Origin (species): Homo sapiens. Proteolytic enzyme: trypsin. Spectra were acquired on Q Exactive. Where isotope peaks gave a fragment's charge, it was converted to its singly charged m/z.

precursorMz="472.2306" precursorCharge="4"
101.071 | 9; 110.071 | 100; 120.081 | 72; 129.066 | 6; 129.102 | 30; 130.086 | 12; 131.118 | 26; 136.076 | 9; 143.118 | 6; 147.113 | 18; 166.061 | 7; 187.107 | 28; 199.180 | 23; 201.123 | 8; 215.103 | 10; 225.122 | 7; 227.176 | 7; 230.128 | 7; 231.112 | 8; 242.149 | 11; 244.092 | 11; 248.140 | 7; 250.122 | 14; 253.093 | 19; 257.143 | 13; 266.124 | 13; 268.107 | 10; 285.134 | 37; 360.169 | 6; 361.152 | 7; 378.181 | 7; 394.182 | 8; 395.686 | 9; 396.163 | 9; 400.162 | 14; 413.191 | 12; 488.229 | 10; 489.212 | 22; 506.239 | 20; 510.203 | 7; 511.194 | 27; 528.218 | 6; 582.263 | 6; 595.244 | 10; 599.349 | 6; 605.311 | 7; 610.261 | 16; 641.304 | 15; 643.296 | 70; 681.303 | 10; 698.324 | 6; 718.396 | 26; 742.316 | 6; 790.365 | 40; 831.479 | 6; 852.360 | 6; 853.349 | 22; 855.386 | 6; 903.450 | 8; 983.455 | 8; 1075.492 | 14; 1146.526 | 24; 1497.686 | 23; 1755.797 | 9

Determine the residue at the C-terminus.
Lysine, i.e. K.

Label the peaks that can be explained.
147.113 y(1) +K, 250.122 y(2) +C, 378.181 y(3) +Q, 506.239 y(4) +Q, 643.296 y(5) +H, 215.103 y(5)+++, 790.365 y(6) +F, 395.686 y(6)++, 903.450 y(7) +I, 1075.492 y(9) +GD, 1146.526 y(10) +A, 1497.686 y(13) +HDV, 242.149 b(2) +LQ, 641.304 b(5) +FHD, 983.455 b(9), 129.102 y(1)-H2O, 130.086 y(1)-NH3, 360.169 y(3)-H2O, 361.152 y(3)-NH3, 488.229 y(4)-H2O, 489.212 y(4)-NH3, 1755.797 y(15)-NH3, 225.122 b(2)-NH3, 129.066 internal AG, 244.092 internal AGD, 253.093 internal HD, 266.124 internal HQ, 285.134 internal FH, 394.182 internal HQQ, 400.162 internal FHD, 413.191 internal QFH, 528.218 internal QFHD, 101.071 imm Q, 110.071 imm H, 120.081 imm F

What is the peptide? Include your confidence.
LQFHDVAGDIFHQQCK [99%]